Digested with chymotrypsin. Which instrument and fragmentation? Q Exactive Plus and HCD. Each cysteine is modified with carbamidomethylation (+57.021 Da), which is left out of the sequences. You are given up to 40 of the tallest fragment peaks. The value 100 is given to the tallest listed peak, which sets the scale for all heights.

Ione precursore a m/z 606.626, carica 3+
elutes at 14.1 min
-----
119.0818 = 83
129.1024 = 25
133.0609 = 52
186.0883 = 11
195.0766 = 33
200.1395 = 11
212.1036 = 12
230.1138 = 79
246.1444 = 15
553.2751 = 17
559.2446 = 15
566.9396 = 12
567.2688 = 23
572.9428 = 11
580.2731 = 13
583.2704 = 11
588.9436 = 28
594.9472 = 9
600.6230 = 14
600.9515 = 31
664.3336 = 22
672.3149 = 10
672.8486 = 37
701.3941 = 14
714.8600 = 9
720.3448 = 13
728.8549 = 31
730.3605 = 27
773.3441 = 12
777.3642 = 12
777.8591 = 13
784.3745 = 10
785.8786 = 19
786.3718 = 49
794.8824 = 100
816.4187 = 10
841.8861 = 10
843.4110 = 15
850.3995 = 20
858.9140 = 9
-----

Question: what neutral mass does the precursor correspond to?
Result 1816.856 Da; calc: (m/z − 1.00728) × 3.

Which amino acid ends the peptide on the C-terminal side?
That is asparagine (N).

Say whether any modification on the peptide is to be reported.
Nope.

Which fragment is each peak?
794.8824	y14++
230.1138	b2
133.0609	y1
786.3718	y14-NH3++
672.8486	y12++
600.9515	p-NH3+++
730.3605	y13++
664.3336	y12-NH3++
850.3995	y15-NH3++
785.8786	y14-H2O++
559.2446	b9++
843.4110	b15++
246.1444	y2
701.3941	y7
600.6230	p-H2O+++
777.8591	b14-H2O++
212.1036	b2-H2O
200.1395	AK internal
186.0883	AN internal
572.9428	y15+++
816.4187	y8
858.9140	y15++

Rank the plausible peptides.
TQEDERDKDAAKANLN
Conf.: secure